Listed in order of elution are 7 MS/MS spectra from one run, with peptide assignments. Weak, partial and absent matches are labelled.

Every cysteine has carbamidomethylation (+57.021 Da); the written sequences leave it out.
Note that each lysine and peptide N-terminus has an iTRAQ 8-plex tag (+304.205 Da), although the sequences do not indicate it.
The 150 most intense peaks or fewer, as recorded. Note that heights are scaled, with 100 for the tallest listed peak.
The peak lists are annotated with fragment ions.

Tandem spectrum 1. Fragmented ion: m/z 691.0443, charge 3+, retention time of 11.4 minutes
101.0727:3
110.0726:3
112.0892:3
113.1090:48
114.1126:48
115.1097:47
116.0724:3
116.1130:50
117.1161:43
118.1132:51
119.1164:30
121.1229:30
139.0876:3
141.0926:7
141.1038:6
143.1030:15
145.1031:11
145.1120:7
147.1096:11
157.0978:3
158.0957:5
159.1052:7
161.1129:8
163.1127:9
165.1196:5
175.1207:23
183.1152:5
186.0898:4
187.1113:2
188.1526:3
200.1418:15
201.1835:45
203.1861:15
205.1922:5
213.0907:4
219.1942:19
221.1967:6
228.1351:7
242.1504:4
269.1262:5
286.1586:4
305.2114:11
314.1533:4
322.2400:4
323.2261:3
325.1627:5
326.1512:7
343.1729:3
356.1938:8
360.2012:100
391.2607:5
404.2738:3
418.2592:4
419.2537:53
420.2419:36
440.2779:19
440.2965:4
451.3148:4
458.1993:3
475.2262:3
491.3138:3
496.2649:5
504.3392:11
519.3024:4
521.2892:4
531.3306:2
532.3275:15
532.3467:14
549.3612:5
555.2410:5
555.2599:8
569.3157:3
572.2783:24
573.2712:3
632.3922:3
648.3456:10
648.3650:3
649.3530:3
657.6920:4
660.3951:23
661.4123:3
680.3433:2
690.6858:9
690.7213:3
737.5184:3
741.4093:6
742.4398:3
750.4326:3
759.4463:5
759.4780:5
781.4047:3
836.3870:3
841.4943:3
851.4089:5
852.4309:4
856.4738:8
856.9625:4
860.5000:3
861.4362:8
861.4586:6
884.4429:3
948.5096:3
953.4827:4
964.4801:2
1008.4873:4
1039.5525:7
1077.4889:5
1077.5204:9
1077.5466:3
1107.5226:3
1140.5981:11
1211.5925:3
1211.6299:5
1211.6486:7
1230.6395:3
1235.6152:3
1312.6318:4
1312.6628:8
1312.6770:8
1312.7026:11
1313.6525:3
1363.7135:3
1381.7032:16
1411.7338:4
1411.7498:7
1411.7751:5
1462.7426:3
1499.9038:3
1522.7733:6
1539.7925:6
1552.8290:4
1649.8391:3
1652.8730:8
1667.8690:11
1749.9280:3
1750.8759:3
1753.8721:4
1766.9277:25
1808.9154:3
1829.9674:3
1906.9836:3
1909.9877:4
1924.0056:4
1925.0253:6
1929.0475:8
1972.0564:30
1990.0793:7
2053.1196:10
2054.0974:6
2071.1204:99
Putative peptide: none found

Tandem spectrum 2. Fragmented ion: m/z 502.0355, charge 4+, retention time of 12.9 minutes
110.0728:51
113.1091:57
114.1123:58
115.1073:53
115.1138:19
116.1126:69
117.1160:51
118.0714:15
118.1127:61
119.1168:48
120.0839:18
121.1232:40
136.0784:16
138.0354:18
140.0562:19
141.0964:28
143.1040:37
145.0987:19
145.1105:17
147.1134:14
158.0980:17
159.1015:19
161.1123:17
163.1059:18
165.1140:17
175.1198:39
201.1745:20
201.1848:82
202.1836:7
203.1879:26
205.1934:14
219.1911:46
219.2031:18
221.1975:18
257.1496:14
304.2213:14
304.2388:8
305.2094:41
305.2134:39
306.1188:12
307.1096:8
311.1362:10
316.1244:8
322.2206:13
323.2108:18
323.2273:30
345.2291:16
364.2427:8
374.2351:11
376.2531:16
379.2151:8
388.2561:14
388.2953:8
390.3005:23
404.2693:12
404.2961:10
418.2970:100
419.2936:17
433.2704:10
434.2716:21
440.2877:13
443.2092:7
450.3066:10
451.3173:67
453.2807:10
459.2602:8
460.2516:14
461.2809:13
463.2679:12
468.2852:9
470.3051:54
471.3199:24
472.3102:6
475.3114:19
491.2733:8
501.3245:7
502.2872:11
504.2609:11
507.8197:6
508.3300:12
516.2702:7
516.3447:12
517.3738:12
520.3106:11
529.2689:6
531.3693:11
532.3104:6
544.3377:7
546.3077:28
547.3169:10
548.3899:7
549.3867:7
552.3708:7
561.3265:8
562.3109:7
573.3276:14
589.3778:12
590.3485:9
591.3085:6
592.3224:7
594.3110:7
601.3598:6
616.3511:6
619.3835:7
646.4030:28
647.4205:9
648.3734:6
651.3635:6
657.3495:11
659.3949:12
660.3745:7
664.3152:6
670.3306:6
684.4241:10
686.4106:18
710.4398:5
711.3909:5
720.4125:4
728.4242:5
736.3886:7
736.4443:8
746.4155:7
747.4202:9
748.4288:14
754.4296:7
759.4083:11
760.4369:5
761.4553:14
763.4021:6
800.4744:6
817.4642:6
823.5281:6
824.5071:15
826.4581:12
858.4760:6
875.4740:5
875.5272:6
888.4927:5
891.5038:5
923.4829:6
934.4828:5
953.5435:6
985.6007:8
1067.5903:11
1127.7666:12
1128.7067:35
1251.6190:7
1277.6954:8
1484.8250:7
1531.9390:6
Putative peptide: no confident match

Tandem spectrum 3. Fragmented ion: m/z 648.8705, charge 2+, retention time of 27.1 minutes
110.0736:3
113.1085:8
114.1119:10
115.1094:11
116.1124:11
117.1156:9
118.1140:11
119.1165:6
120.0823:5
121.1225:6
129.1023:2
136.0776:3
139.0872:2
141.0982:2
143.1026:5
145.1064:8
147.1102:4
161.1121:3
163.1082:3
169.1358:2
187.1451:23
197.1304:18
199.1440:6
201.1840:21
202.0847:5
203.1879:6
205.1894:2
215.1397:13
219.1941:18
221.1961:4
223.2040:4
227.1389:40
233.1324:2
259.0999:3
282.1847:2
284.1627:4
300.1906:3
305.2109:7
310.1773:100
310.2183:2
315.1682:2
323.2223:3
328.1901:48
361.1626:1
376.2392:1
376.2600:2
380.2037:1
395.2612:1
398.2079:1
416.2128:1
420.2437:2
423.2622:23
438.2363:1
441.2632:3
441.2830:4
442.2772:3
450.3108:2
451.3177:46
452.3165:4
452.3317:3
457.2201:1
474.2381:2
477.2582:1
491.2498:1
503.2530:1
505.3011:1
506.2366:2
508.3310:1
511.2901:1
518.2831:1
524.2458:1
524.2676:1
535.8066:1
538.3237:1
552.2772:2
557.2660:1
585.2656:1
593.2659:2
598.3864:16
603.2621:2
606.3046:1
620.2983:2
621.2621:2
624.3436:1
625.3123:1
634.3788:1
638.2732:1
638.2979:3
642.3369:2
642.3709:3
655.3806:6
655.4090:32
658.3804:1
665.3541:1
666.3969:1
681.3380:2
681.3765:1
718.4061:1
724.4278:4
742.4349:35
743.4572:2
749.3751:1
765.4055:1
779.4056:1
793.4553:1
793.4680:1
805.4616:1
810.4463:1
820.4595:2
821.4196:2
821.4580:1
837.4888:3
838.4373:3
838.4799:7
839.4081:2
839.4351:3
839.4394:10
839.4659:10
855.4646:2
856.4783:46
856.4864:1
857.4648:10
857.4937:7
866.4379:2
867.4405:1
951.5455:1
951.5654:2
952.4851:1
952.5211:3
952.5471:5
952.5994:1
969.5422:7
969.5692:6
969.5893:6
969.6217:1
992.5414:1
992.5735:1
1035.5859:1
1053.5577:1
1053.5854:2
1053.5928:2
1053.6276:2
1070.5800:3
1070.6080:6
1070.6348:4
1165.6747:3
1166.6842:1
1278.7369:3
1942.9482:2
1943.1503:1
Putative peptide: not identified

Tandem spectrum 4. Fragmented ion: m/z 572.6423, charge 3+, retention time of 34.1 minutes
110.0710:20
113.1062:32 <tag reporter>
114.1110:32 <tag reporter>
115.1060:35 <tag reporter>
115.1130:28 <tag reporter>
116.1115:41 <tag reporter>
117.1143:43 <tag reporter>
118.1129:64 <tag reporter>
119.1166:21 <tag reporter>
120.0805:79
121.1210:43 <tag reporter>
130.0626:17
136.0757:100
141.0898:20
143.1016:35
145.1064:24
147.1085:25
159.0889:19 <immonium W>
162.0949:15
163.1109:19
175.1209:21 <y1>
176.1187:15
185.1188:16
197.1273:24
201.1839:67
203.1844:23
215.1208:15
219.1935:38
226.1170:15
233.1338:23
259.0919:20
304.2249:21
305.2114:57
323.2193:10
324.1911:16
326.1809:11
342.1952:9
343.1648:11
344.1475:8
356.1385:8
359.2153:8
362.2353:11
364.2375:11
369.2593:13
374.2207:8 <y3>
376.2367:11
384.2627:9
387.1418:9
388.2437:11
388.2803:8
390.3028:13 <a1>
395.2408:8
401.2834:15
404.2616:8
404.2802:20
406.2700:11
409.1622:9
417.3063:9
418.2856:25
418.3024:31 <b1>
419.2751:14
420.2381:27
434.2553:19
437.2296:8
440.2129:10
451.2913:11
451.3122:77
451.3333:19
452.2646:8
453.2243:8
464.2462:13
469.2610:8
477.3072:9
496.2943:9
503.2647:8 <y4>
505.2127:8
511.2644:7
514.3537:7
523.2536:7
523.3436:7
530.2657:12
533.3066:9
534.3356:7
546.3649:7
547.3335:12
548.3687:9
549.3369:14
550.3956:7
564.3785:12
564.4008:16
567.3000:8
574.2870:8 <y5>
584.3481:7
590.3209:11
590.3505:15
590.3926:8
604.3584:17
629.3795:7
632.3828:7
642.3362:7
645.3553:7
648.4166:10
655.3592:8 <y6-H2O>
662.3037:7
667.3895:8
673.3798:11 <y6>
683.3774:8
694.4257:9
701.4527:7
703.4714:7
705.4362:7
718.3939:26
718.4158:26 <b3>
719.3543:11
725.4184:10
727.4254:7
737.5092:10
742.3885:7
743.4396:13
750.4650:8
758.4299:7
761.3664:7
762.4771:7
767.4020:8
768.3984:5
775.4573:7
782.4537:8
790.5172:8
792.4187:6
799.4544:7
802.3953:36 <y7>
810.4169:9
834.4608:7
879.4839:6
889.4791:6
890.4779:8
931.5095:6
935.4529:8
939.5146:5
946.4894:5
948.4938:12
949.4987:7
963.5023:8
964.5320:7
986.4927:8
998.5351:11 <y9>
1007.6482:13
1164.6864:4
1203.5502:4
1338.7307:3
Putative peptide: IWNPVEVAEQAR
Probability correct: 0.50

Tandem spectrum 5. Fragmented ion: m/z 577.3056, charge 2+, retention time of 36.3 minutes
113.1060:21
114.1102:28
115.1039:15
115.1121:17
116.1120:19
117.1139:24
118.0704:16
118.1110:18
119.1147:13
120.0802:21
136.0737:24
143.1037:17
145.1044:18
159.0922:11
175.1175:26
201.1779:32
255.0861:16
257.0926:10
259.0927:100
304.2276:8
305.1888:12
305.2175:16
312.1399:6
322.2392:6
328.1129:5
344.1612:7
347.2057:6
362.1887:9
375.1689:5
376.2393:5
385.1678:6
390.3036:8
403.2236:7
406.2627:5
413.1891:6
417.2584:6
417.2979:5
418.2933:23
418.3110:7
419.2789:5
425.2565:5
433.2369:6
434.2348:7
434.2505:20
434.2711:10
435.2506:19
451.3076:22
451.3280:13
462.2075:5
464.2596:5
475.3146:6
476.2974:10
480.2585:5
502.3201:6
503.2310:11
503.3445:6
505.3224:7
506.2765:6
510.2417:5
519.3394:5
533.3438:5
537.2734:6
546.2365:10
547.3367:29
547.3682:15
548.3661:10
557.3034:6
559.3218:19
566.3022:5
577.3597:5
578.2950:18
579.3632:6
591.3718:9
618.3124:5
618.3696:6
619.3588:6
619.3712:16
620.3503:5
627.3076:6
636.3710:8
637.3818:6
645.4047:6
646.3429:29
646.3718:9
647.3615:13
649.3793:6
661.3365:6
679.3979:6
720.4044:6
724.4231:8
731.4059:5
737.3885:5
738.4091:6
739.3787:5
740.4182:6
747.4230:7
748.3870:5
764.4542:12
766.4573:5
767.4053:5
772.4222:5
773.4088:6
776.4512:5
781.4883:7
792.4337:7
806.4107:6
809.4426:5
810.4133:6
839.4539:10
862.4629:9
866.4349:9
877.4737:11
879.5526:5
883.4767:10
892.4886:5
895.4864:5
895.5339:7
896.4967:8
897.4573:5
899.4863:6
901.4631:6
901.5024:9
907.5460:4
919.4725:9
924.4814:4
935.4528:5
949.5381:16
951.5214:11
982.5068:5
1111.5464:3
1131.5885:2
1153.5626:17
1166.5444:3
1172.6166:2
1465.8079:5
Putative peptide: unassigned

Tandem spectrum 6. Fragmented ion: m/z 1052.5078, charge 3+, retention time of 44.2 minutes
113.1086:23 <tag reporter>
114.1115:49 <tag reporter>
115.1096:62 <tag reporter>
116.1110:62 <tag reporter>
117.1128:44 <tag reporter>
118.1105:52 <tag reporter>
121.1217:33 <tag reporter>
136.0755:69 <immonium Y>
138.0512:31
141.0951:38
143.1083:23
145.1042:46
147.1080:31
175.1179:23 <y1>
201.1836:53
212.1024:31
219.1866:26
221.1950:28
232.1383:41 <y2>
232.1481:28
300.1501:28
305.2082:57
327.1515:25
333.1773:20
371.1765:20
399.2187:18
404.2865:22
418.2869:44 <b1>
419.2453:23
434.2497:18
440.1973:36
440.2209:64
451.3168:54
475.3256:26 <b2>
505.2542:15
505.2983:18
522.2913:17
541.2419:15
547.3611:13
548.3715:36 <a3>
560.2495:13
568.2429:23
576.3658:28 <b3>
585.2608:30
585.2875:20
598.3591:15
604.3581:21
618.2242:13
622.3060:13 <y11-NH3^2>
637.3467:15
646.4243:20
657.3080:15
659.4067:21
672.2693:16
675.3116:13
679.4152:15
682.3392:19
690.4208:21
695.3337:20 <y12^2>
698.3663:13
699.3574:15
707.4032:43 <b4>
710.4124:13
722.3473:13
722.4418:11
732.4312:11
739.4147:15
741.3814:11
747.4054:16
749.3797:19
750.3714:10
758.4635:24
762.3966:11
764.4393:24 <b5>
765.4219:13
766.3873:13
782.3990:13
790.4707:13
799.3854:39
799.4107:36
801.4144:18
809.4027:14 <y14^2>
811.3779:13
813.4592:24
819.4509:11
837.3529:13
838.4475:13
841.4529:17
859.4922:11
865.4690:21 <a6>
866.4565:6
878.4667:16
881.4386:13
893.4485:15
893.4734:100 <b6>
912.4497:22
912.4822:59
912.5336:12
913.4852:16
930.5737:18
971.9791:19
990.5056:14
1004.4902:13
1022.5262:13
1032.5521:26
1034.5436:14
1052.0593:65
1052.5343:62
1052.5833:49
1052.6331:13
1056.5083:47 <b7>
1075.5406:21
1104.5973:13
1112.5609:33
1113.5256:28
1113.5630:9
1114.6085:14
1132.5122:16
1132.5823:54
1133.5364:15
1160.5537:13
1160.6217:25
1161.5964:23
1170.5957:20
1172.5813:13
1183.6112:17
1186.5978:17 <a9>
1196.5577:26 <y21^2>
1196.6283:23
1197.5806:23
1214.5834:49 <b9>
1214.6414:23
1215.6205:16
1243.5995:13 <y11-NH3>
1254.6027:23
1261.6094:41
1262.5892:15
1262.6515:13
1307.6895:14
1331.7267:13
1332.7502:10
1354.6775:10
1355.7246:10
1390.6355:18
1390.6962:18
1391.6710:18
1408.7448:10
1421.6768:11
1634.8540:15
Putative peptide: LGTMGEYGTPNIDIEEGYITITHNGR
Probability correct: 0.65

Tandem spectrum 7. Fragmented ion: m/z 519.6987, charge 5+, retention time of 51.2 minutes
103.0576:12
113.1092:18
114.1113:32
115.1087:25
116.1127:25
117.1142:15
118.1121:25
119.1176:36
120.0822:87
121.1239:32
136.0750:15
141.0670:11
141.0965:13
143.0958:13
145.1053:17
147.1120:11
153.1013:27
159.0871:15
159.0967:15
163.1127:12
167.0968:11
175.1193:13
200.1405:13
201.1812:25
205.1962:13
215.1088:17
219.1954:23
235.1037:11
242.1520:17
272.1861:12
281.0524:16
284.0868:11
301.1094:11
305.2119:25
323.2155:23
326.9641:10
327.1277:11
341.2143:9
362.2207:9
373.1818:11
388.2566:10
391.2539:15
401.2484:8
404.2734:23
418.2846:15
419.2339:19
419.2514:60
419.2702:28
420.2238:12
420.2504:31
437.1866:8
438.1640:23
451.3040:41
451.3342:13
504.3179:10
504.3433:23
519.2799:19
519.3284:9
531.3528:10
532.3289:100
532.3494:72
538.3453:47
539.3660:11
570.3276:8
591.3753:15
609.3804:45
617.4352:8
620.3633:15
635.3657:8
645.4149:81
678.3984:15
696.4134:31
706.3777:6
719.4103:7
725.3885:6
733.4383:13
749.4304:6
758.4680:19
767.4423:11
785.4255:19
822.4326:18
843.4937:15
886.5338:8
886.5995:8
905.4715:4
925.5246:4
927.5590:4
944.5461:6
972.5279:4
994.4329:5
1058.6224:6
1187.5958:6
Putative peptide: none found

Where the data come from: The sample originates from Arachis hypogaea. Sample details: run type: fraction series; material: shell; extract: high-pH reversed-phase peptide fraction; itraq channels: mixed treatment conditions. Digestion of the proteins employed trypsin. These spectra were measured on TripleTOF 5600.